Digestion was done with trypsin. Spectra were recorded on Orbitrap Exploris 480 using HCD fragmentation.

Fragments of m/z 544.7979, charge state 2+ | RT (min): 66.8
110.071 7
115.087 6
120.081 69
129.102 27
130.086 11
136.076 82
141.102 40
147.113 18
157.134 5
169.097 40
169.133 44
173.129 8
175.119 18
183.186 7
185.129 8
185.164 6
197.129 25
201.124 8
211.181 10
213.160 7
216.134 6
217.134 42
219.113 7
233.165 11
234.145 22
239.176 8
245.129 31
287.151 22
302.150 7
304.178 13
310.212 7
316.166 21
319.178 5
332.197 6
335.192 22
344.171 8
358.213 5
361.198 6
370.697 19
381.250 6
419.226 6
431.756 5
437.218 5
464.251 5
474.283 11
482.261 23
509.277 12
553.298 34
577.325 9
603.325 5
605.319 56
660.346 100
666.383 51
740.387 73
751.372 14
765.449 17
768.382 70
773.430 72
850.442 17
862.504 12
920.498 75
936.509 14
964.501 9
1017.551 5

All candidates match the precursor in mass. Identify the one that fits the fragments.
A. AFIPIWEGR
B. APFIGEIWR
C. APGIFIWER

B fits best. Matching b and y ions: 6 for A, 11 for B and 6 for C.

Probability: 99%
Identified fragments:
y5 660.346
y7 920.498
y6 773.430
F immonium 120.081
b2 169.097
a2 141.102
b3 316.166
y1 175.119
y8²⁺ 509.277
y3 474.283
y2-NH3 344.171
y2 361.198
y8 1017.551
y4 603.325
int(PFI) 358.213
Likely interfering peptide: FRPFGYPVIAFTSK/3 at m/z 543.97, with y1 147.113, y2 234.145, b2 304.178, y3 335.192, y4 482.261, y5 553.298, b5 605.319, y6 666.383, y7 765.449, b6 768.382, y8 862.504, b8 964.501